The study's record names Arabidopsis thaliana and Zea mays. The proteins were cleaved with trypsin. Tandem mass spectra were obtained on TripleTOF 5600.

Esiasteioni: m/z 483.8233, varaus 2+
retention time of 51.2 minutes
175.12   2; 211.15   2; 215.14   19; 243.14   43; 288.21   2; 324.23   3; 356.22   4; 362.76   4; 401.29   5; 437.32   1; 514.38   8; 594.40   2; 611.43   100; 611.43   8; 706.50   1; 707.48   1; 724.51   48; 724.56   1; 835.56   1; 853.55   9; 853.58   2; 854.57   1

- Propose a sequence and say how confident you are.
  1) LELPLLLR (confident, 99%)

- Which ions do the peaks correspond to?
  611.43 y5
724.51 y6
243.14 b2
215.14 a2
853.55 y7
514.38 y4
401.29 y3
356.22 b3
362.76 y6 2+
324.23 LPL internal
211.15 LP internal
594.40 y5-NH3
288.21 y2
175.12 y1
835.56 y7-H2O
437.32 LPLL internal
707.48 y6-NH3